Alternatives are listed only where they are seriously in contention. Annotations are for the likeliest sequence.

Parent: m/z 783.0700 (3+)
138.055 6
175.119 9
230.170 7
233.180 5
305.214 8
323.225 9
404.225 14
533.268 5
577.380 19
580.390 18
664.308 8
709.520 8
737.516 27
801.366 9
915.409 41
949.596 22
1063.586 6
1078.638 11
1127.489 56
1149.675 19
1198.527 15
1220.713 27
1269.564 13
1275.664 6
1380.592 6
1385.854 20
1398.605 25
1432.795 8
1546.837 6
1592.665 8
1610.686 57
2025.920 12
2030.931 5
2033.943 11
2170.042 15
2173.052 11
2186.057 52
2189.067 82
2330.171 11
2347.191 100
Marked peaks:
m/z 175.12: y1
m/z 404.23: y4
m/z 533.27: y5
m/z 664.31: y6
m/z 801.37: y7
m/z 915.41: y8
m/z 1127.49: y10
m/z 1198.53: y11
m/z 1269.56: y12
m/z 1398.61: y13
m/z 1610.69: y15
m/z 737.52: b1
m/z 949.60: b3
m/z 1078.64: b4
m/z 1149.68: b5
m/z 1220.71: b6
m/z 1432.80: b8
m/z 1546.84: b9
m/z 1380.59: y13-H2O
m/z 1592.67: y15-H2O
m/z 709.52: a1
m/z 2347.19: parent
m/z 305.21: tag ion
Proposed sequence: [TMTpro]-K[TMTpro]PDEAAPDNHMEGTAR 0.99
Mods: a TMTpro tag on the N-terminus and a TMTpro tag on K1; Chemical formula: C86[13C]14H161N25[15N]4O33S; Monoisotopic mass: 2346.1883 Da; Precursor mass error: -0.1 ppm; Explained intensity: 63%; Bonds covered: 11 of 15; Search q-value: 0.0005; Neutral mass: 2346.188 Da

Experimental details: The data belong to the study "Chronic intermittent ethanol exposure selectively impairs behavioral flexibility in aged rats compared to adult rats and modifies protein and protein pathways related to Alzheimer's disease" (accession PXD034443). The sample material stems from Rattus norvegicus. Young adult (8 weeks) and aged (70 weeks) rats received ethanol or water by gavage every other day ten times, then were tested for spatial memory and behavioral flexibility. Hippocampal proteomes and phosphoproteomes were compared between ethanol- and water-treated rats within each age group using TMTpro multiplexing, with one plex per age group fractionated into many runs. Protein cleavage by trypsin. Run on Q Exactive HF.